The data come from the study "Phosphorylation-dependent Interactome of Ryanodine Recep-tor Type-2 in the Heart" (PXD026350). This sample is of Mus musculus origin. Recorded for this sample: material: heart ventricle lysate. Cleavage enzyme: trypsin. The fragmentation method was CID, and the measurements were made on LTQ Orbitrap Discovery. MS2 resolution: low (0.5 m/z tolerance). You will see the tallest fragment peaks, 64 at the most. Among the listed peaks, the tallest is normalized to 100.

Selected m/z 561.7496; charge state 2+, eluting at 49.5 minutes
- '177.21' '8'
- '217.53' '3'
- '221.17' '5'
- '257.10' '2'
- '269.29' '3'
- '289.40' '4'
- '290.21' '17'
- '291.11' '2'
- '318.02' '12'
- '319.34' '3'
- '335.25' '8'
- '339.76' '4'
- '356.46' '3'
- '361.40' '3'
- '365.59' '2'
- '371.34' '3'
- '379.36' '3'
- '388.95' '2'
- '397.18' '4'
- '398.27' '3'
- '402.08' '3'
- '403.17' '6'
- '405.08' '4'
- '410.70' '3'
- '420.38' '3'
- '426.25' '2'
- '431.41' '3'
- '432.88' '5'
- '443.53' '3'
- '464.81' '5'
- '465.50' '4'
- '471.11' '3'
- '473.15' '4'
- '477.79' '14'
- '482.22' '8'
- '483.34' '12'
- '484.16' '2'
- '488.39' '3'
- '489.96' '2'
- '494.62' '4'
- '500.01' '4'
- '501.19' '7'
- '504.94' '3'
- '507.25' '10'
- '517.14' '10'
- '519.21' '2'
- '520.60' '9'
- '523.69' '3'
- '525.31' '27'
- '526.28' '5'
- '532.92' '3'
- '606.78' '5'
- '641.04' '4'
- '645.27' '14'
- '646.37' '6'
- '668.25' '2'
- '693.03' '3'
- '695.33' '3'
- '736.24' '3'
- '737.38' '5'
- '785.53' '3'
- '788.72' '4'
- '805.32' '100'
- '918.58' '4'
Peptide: (+57.02)-FLC(+57.02)YFC(+57.02)R (prob. 0.70)
Ion assignments: y5 at 805.32, a2 at 290.21, y4 at 645.27, b2 or y2-17 at 318.02, a1 at 177.21, y2 at 335.25, y3 at 482.22, y4 iso1 at 646.37